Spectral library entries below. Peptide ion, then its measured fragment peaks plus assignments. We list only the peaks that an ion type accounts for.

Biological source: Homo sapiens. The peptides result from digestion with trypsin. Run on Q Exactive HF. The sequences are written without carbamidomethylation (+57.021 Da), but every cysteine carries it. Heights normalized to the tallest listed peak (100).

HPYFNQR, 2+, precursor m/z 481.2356
70.066 42 P immonium
110.072 100 H immonium
120.081 10 F immonium
175.119 9 y1
235.119 24 b2
380.172 18 b3-18
417.215 5 y3
472.229 38 p-18^2+
564.285 19 y4
727.345 15 y5
824.403 19 y6
Conf.: near certain, 98%

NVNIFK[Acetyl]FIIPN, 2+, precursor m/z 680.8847
120.081 10 F immonium
126.091 7 K(ac)-17 immonium
133.061 7 y1
186.123 10 a2
213.087 10 y2-17
214.119 8 b2
230.113 100 y2
318.180 9 int. FK[Acetyl]
328.160 6 b3
343.198 5 y3
431.265 6 int. IFK[Acetyl]
571.287 4 b5-17
Conf.: near certain, 99%

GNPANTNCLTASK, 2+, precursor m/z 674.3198
129.102 41 y1-18
130.086 22 y1-17
141.102 52 int. PA-28
147.113 24 y1
169.097 52 int. PA
234.145 37 y2
252.099 16 b3-17
269.123 21 b3
283.141 33 int. NPA
305.182 16 y3
323.132 16 b4-17
406.231 25 y4
588.785 100 y11^2+
679.345 23 y6
793.389 24 y7
1008.475 76 y9
1079.512 27 y10
Conf.: near certain, 99%

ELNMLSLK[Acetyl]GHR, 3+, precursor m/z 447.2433
110.071 21 H immonium
126.091 40 K(ac)-17 immonium
175.119 50 y1
215.139 62 a2
225.123 21 b2-18
270.157 18 y4^2+
312.179 21 y2
326.696 41 y5^2+
339.165 87 b3-18
369.199 91 y3
370.211 47 y6^2+
539.306 100 y4
652.382 43 y5
739.418 94 y6
852.502 43 y7
Conf.: near certain, 99%